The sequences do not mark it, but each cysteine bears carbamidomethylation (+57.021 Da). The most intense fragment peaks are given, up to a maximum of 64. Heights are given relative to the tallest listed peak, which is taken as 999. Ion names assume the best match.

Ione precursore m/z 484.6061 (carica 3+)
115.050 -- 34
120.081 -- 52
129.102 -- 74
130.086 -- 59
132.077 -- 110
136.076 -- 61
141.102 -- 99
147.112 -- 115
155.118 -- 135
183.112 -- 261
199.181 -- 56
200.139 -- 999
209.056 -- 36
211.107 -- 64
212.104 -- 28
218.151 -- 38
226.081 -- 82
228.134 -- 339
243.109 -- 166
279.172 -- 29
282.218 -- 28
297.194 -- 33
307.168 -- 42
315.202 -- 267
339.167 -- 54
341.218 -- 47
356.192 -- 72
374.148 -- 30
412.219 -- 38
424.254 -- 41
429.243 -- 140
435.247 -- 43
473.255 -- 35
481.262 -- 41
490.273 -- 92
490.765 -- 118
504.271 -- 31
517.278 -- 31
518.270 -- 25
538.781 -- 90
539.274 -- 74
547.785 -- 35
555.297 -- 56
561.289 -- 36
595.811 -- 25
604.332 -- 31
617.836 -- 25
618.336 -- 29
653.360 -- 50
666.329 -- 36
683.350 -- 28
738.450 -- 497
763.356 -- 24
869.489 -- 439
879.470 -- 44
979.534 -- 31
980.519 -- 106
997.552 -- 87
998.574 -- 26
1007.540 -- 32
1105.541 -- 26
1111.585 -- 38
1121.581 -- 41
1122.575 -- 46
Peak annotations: 129.102 y1-18, 130.086 y1-17, 147.112 y1, 200.139 a2, 211.107 b2-17, 212.104 internal NP, 218.151 y2, 228.134 b2, 243.109 internal NQ, 297.194 y3-18, 315.202 y3, 341.218 b3, 356.192 internal INQ, 374.148 internal NQM, 412.219 y4-17, 424.254 internal LT(-h2o)IN, 429.243 y4, 435.247 y8^2, 490.273 y9-18^2, 490.765 y9-17^2, 547.785 y10-17^2, 604.332 y11-17^2, 738.450 y7, 869.489 y8, 979.534 y9-18, 980.519 y9-17, 997.552 y9, 1111.585 y10
Leading candidate: NLINQMLT(-h2o)INPAK
Reliability: strong, 85%
Other contenders: n/a
Modifications: dehydration on T8 | Calculated mass: 1450.7966 Da | Matched intensity: 68% | Bonds covered: 9 of 12 | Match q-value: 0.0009

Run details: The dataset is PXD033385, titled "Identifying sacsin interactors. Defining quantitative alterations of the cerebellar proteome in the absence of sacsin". Species listed for the study: Homo sapiens and Mus musculus. Proteolytic enzyme: trypsin. The peptide ions were fragmented by HCD.